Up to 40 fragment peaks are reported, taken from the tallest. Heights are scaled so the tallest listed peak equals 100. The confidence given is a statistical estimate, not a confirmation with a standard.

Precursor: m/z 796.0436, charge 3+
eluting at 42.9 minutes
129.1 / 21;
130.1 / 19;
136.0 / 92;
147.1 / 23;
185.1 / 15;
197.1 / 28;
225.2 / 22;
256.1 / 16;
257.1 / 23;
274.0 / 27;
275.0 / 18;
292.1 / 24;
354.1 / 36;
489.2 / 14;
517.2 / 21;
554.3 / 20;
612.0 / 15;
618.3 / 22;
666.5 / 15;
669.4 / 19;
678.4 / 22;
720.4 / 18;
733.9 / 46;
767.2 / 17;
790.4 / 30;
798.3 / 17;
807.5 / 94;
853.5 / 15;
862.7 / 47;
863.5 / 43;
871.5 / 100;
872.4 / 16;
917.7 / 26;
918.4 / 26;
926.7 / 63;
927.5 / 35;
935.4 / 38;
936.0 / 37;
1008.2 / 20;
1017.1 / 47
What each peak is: 147.1 (y1+ +K), 554.3 (y10++), 612.0 (y11++ +D), 669.4 (y12++ +D), 733.9 (y13++ +E), 807.5 (y14++ +F), 871.5 (y15++ +Q), 935.4 (y16++ +Q), 1017.1 (y17++ +Y), 678.4 (y17+++), 225.2 (b2+ +[Gln->pyro-Glu]-QL), 354.1 (b3+ +E), 517.2 (b4+ +Y), 129.1 (y1-H2O+), 197.1 (a2+), 489.2 (a4+), 790.4 (p-H2O+++), 136.0 (imm(Y))
Proposed sequence: [Gln->pyro-Glu]-QLEYQQFEDDKLSQRSSSSK (0.99)
Modifications: cyclisation to pyroglutamate on the N-terminus; Chemical formula: C101H156N28O39; Precursor mass error: +0.2 ppm; Measured neutral mass: 2385.109 Da

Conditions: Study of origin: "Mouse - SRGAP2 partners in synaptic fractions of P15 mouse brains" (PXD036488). The sample comes from Mus musculus. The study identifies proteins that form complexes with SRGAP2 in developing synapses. The digest was prepared with trypsin. These are HCD spectra acquired on Orbitrap Fusion. The fragment scans are low resolution (about ±0.5 m/z).